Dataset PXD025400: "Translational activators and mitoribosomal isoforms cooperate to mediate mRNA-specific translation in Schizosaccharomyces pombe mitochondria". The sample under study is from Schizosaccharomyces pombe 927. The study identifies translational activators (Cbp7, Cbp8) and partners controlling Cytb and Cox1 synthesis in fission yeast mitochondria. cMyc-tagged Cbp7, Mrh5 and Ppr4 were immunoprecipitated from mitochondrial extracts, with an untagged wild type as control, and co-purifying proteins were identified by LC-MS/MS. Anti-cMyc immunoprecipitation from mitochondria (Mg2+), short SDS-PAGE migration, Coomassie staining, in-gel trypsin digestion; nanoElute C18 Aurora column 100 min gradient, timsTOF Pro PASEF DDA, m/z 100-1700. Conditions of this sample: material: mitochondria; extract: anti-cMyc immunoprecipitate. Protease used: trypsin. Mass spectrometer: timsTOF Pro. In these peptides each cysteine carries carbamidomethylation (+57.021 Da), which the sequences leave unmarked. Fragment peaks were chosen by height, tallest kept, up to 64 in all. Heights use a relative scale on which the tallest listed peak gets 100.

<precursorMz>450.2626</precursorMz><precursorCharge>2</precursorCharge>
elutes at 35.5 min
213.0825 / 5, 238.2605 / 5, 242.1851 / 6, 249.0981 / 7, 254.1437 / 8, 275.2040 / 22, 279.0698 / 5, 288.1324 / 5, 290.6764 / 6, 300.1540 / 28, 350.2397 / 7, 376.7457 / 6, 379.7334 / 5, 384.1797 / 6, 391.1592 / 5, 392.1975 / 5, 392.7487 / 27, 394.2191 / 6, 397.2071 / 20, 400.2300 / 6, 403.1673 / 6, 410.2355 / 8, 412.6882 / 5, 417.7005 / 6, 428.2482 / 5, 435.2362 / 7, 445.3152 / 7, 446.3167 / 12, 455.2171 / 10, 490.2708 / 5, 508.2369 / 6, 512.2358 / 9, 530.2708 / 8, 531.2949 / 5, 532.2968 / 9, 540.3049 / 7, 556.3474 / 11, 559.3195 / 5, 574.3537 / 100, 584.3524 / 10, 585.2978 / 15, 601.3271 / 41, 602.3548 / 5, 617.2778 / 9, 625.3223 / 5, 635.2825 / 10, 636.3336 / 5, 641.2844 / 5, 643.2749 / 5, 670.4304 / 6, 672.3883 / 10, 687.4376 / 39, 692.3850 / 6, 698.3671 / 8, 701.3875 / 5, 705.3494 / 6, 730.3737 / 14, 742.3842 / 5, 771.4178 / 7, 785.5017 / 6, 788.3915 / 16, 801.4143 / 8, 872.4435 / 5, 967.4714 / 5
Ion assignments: [(275.2040, "y2 +KK"), (445.3152, "y4 +GL"), (574.3537, "y5 +E"), (687.4376, "y6 +I"), (392.7487, "y7 2+ +P"), (455.2171, "b4"), (512.2358, "b5 +G"), (625.3223, "b6 +L"), (556.3474, "y5-H2O"), (428.2482, "internal EGLK")]
Putative peptide: DPIEGLKK
Confidence: 99%
Other contenders: none found
Chemical formula: C40H70N10O13 | Theoretical neutral mass: 898.5124 Da | Cleavages seen: 6 of 7 | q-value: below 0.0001 | Source protein: Pyruvate dehydrogenase E1 component subunit alpha, mitochondrial (pda1, Q10489) | Observed mass: 898.511 Da
Looks chimeric with: VAEPLESR, charge 2, m/z 450.74; its peaks: b3 300.1540, b4 397.2071, y5 601.3271, y6 730.3737, y7 801.4143